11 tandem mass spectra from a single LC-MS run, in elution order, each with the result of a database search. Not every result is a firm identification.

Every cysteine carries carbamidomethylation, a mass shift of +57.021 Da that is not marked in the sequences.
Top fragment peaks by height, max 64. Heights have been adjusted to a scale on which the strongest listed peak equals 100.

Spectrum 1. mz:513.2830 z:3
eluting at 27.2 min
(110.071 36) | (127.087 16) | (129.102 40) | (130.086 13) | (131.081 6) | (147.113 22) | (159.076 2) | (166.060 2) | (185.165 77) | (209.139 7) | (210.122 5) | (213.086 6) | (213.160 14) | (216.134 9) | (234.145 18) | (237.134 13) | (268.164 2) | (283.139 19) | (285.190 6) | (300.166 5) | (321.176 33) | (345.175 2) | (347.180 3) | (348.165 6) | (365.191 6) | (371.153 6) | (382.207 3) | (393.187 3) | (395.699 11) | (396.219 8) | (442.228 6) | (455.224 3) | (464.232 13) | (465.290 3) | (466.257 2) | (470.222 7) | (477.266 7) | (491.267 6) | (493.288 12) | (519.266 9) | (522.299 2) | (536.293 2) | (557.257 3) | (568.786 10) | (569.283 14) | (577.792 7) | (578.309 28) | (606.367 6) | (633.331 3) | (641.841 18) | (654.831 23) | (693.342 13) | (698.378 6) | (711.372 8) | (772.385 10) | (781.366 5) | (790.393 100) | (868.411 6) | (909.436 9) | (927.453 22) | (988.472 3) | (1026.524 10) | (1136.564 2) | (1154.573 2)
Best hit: VLK(+43.01)QVHPDTGVSSK
Chance of being right: 50%
Other contenders: (+43.01)-VLKQVHPDTGVSSK - 40%
Positional isomers that this scan does not fully resolve.
Matched peaks (top candidate): {"790.393": "y8", "185.165": "a2", "129.102": "y1-H2O", "110.071": "imm H", "321.176": "y3", "578.309": "y6", "654.831": "y12-NH3++", "927.453": "y9", "147.113": "y1", "234.145": "y2", "213.160": "b2", "569.283": "y11-NH3++", "693.342": "y7", "464.232": "y9++", "130.086": "y1-NH3", "237.134": "int. VH", "395.699": "y8++", "1026.524": "y10", "772.385": "y8-H2O", "568.786": "y11-H2O++", "909.436": "y9-H2O", "216.134": "y2-H2O", "711.372": "y13-NH3++", "577.792": "y11++", "209.139": "int. VH-CO", "470.222": "int. PDTGV", "477.266": "y5", "285.190": "int. LK(+43.01)", "131.081": "int. TG-CO", "365.191": "int. QVH", "213.086": "int. PD", "371.153": "int. PDTG", "300.166": "int. K(+43.01)Q", "347.180": "y7++", "557.257": "int. PDTGVS", "455.224": "y9-H2O++", "345.175": "int. TGVS", "1154.573": "y11", "159.076": "int. TG", "536.293": "int. K(+43.01)QVH", "1136.564": "y11-H2O"}

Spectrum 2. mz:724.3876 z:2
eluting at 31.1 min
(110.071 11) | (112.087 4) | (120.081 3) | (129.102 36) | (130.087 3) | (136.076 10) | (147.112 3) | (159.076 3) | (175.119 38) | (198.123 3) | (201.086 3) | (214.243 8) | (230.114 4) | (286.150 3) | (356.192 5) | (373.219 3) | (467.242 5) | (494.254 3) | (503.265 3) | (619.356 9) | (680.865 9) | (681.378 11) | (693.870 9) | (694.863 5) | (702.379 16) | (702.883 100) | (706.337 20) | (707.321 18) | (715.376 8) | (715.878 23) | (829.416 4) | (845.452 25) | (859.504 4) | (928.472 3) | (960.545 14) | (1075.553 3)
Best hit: TSSK(+43.01)RPEVFPTR
Chance of being right: 20%
Other contenders: (+43.01)-TSSKRPEVFPTR - 20%
Positional isomers that this scan does not fully resolve.
Matched peaks (top candidate): {"175.119": "y1", "845.452": "y7", "715.878": "p-NH3++", "619.356": "y5", "715.376": "p-H2O++", "356.192": "y3-NH3", "829.416": "b7", "112.087": "imm R-NH3", "373.219": "y3", "503.265": "y4-NH3", "1075.553": "b9", "120.081": "imm F"}

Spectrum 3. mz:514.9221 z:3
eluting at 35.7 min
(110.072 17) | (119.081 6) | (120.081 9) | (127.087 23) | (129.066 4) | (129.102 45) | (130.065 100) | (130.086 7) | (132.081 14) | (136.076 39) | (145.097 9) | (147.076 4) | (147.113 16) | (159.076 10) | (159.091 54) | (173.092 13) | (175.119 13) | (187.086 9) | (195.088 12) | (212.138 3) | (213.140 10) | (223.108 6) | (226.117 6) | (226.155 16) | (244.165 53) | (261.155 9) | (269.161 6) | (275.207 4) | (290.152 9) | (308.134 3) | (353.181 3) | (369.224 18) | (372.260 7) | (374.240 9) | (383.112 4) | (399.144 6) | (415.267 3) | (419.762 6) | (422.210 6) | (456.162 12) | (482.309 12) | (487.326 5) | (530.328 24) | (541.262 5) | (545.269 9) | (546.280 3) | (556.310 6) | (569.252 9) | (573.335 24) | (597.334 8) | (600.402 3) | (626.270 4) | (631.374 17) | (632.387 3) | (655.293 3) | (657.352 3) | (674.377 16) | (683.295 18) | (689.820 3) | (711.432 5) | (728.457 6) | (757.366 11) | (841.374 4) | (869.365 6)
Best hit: TCHGLGGWTGTK(+43.01)PK
Chance of being right: 90%
PTMs: carbamylation on K12 | Calculated mass: 1541.7409 Da | Precursor error: +2.3 ppm | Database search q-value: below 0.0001
Matched peaks: {"159.091": "imm W", "244.165": "y2", "129.102": "y1-H2O", "573.335": "y5", "683.295": "b7", "110.072": "imm H", "147.113": "y1", "226.155": "y2-H2O", "674.377": "y6", "456.162": "b4", "569.252": "b5", "130.086": "y1-NH3", "399.144": "b3", "556.310": "y5-NH3", "869.365": "b8", "841.374": "a8", "626.270": "b6", "689.820": "b13-H2O++", "657.352": "y6-NH3", "415.267": "y3", "655.293": "a7"}

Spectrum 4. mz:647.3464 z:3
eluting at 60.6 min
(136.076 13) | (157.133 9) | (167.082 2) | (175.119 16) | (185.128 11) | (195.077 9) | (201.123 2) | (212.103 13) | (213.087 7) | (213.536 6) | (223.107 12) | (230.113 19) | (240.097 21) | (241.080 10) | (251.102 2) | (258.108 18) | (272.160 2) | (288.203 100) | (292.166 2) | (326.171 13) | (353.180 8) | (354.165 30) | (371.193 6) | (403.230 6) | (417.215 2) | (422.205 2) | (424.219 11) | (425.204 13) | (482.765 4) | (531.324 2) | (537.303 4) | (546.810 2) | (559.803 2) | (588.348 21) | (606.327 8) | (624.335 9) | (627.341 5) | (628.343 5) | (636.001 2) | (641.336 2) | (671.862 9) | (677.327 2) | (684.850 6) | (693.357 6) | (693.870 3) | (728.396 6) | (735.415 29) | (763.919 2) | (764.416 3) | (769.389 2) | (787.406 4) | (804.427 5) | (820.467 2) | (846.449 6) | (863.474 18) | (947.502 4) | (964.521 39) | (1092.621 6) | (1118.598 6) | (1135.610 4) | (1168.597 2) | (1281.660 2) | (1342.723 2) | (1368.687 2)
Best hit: unassigned

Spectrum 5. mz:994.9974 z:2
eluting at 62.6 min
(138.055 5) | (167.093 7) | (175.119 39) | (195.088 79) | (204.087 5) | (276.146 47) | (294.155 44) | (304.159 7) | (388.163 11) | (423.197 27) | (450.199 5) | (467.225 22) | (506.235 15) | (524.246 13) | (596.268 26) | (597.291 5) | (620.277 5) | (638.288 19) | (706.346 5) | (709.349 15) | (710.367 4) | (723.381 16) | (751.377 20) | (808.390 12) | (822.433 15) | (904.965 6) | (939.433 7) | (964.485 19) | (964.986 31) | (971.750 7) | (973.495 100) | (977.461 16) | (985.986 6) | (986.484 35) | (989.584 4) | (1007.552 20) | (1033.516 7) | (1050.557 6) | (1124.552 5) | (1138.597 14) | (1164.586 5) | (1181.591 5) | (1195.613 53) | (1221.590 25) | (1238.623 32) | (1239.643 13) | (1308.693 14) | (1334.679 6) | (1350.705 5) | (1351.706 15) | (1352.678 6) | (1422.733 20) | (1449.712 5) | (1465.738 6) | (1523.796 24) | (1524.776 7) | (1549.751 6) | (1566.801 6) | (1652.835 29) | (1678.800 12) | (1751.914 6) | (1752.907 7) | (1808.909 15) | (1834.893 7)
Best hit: HGVETNLGMGK(+43.01)LIEYER
Chance of being right: 85%
PTMs: carbamylation on K11 | Calculated mass: 1987.9786 Da | Precursor error: +0.8 ppm | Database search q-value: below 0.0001
Matched peaks: {"195.088": "b2", "276.146": "b3-H2O", "294.155": "b3", "175.119": "y1", "986.484": "p-NH3++", "1238.623": "y10", "423.197": "b4", "596.268": "y4", "1221.590": "y10-NH3", "467.225": "y3", "751.377": "b7", "638.288": "b6", "723.381": "a7", "709.349": "y5", "506.235": "b5-H2O", "1351.706": "y11", "822.433": "y6", "524.246": "b5", "808.390": "b8", "1678.800": "y14-NH3", "167.093": "a2", "1033.516": "y8-NH3", "1834.893": "y16-NH3", "939.433": "b9", "304.159": "y2", "1549.751": "y13-NH3", "985.986": "p-H2O++", "1050.557": "y8", "1566.801": "y13", "1334.679": "y11-NH3", "1465.738": "y12", "1181.591": "y9", "620.277": "b6-H2O", "1164.586": "y9-NH3", "450.199": "y3-NH3"}

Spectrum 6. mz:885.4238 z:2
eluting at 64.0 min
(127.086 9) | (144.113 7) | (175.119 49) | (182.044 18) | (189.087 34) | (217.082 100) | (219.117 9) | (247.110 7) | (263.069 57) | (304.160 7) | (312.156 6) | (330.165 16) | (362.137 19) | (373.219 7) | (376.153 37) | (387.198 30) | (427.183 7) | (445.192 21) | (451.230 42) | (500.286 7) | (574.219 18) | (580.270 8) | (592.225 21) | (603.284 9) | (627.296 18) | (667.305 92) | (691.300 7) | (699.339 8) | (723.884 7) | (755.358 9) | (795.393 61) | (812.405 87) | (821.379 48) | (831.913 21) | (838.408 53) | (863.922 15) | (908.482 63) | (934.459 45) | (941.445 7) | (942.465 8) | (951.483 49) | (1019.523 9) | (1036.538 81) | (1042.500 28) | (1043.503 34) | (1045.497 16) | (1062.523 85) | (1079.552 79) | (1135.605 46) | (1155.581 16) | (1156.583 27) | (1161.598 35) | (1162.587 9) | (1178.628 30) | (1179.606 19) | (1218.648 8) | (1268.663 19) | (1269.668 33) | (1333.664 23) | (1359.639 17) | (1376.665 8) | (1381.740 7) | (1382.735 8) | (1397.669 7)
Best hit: SEIDM(+15.99)VQIK(+43.01)SEFER
Chance of being right: 90%
PTMs: oxidation on M5 and carbamylation on K9 | Calculated mass: 1768.8302 Da | Precursor error: +1.6 ppm | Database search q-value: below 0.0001
Matched peaks: {"217.082": "b2", "667.305": "y5", "1062.523": "y8-NH3", "1079.552": "y8", "263.069": "int. DM(+15.99)", "838.408": "y6", "175.119": "y1", "951.483": "y7", "821.379": "y6-NH3", "934.459": "y7-NH3", "451.230": "y3", "376.153": "int. IDM(+15.99)", "1161.598": "y9-NH3", "189.087": "a2", "1178.628": "y9", "592.225": "b5", "445.192": "b4", "362.137": "int. DM(+15.99)V", "627.296": "b6-CH4SO", "574.219": "b5-H2O", "330.165": "b3", "755.358": "b7-CH4SO", "219.117": "int. M(+15.99)V-CO", "580.270": "y4", "691.300": "b6", "427.183": "b4-H2O", "304.160": "y2", "247.110": "int. M(+15.99)V", "500.286": "int. QIK(+43.01)S", "312.156": "b3-H2O"}

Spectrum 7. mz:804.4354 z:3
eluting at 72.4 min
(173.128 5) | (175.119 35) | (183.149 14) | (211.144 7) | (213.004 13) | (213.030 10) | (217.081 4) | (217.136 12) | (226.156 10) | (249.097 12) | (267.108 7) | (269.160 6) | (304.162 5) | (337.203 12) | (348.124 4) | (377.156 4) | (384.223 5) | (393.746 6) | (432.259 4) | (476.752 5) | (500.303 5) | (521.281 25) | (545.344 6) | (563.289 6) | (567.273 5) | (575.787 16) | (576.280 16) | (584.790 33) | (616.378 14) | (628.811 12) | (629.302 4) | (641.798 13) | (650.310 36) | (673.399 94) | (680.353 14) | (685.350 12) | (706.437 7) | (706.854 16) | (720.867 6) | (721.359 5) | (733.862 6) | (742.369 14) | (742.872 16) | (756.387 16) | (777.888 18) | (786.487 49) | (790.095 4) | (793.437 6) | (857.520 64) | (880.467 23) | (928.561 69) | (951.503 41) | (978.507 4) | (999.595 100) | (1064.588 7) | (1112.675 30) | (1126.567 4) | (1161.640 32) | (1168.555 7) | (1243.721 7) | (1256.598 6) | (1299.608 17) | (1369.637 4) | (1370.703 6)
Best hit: KPASHPK(+43.01)YSEMIAAALGALKER
Chance of being right: 85%
PTMs: carbamylation on K7 | Calculated mass: 2410.2791 Da | Precursor error: +2.2 ppm | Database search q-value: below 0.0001
Matched peaks: {"999.595": "y10", "673.399": "y6", "928.561": "y9", "857.520": "y8", "786.487": "y7", "650.310": "b11++", "175.119": "y1", "584.790": "b10++", "1112.675": "y11", "521.281": "b5", "777.888": "b14++", "1299.608": "b11", "575.787": "b10-H2O++", "706.854": "b12++", "742.872": "b13++ isotope", "576.280": "b10-NH3++", "616.378": "y5", "742.369": "b13++", "641.798": "b11-NH3++", "337.203": "y6++", "226.156": "b2", "1168.555": "b10", "1243.721": "y12", "393.746": "y7++", "545.344": "y4", "733.862": "b13-NH3++", "269.160": "int. PK(+43.01)", "476.752": "b8++", "500.303": "y10++", "384.223": "b4", "304.162": "y2", "348.124": "int. SEM", "432.259": "y3", "217.081": "int. SE"}

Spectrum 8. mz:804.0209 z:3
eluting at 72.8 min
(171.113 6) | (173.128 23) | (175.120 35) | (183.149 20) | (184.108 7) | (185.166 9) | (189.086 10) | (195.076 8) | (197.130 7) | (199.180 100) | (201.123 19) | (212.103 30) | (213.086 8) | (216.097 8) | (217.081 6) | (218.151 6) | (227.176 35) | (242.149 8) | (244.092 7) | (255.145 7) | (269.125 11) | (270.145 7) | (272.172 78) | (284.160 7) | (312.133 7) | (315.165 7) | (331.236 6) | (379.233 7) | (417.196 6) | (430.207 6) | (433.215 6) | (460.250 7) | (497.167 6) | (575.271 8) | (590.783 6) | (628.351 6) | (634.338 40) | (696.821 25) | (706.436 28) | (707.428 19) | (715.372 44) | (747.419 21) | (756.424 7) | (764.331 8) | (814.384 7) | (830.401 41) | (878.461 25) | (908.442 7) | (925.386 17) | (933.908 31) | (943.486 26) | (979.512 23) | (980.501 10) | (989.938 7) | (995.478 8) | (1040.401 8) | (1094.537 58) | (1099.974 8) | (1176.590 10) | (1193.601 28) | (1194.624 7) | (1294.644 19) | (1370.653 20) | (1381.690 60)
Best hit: NPGFQPFDDPDSQIDSLNEPR with a sodium ion in place of a proton (+21.982 Da); the site is not settled
Chance of being right: 90%
Matched peaks: {"272.172": "y2", "715.372": "y6", "830.401": "y7", "175.120": "y1", "933.908": "y16++", "212.103": "b2", "943.486": "y8", "1370.653": "y12", "925.386": "b8", "269.125": "b3", "1099.974": "y19++", "1040.401": "b9", "195.076": "b2-NH3", "255.145": "y2-NH3", "315.165": "int. SLN", "184.108": "a2", "497.167": "int. PFD(+21.98)D", "430.207": "int. PGFQ", "628.351": "y5"}

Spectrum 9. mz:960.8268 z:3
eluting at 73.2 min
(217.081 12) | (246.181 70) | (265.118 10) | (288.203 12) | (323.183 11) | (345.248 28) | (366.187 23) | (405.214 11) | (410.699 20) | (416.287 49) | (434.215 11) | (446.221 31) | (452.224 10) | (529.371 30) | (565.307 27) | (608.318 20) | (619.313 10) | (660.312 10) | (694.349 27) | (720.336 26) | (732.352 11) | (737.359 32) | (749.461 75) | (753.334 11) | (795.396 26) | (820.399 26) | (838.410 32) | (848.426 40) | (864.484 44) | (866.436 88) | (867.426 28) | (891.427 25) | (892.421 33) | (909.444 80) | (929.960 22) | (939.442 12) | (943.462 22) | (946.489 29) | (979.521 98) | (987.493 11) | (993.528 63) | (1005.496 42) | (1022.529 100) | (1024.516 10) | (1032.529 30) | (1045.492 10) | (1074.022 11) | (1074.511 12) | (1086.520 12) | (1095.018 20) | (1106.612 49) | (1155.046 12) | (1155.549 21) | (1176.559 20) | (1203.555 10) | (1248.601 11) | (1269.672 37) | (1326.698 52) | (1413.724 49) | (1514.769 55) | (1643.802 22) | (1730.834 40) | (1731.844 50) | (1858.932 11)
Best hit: HGK(+43.01)EIETAIKSETSGYLEDGYLAVVK
Chance of being right: 80%
Other contenders: (+43.01)-HGKEIETAIKSETSGYLEDGYLAVVK - 5%
Positional isomers that this scan does not fully resolve.
Matched peaks (top candidate): {"1022.529": "b9", "909.444": "b8", "749.461": "y7", "246.181": "y2", "993.528": "y9", "1514.769": "y14", "1326.698": "y12", "1731.844": "y16 isotope", "1413.724": "y13", "416.287": "y4", "1106.612": "y10", "864.484": "y8", "1005.496": "b9-NH3", "1730.834": "y16", "1269.672": "y11", "892.421": "b8-NH3", "737.359": "b6", "838.410": "b7", "446.221": "b8-H2O++", "529.371": "y5", "345.248": "y3", "720.336": "b6-NH3", "820.399": "b7-H2O", "891.427": "b8-H2O", "366.187": "b3", "929.960": "y17++", "1643.802": "y15", "1176.559": "b21++", "608.318": "b5", "1095.018": "b20++", "410.699": "b7-H2O++", "217.081": "int. SE", "1086.520": "b20-NH3++", "1858.932": "y17", "405.214": "int. GYLA"}

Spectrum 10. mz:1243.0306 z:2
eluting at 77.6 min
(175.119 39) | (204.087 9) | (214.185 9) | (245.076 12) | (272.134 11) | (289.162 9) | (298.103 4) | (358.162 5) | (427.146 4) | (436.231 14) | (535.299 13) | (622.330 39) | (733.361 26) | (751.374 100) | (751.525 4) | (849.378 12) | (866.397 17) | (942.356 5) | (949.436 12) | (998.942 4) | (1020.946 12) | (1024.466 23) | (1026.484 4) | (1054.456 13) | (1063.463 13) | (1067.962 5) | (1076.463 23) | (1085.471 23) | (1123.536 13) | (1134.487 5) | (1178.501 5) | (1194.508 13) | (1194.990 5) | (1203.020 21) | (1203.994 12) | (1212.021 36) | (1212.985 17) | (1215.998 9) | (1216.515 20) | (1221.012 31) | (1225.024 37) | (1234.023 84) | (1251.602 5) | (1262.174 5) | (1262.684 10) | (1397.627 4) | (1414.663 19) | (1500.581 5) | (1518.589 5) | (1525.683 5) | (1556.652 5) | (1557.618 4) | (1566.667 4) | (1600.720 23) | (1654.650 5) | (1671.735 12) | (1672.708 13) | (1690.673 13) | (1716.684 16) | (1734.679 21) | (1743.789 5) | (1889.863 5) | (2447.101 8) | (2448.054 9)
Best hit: unassigned

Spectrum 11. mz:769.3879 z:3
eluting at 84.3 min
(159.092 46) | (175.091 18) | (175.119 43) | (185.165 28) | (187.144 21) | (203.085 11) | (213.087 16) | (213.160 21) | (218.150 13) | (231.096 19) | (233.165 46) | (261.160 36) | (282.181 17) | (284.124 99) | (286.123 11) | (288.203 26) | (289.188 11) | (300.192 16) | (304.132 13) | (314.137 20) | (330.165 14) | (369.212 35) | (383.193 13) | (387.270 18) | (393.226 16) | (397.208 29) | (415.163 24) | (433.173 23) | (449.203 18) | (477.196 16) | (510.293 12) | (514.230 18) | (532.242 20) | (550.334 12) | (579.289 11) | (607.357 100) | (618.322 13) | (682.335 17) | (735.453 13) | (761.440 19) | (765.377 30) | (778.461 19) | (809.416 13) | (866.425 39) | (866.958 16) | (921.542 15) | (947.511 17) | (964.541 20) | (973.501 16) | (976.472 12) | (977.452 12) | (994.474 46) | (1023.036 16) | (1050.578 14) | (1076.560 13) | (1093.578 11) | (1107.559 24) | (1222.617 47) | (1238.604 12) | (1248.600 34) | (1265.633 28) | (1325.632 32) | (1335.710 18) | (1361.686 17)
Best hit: MATEVPADILGDEWK(+43.01)GYVLR
Chance of being right: 90%
PTMs: carbamylation on K15 | Calculated mass: 2305.1413 Da | Precursor error: +0.3 ppm | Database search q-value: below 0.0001
Matched peaks: {"607.357": "y5", "284.124": "int. PAD", "159.092": "imm W", "175.119": "y1", "1248.600": "y10-NH3", "397.208": "int. EVPA", "1265.633": "y10", "288.203": "y2", "415.163": "b4-H2O", "433.173": "b4", "532.242": "b5", "964.541": "y7", "778.461": "y6", "761.440": "y6-NH3", "175.091": "a2", "387.270": "y3", "514.230": "b5-H2O", "947.511": "y7-NH3", "1361.686": "y11-NH3", "330.165": "int. TEV", "304.132": "b3", "1076.560": "y8-NH3", "383.193": "int. VPAD", "550.334": "y4", "510.293": "int. PADIL", "286.123": "b3-H2O", "203.085": "b2", "1093.578": "y8"}

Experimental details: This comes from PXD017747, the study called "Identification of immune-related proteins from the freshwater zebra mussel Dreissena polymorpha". The biological source of the sample is Dreissena polymorpha. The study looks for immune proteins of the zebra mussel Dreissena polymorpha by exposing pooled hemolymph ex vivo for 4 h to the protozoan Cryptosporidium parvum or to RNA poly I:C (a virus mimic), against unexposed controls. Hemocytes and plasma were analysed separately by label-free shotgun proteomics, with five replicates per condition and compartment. Cleavage enzyme: trypsin. Recorded on Q Exactive HF.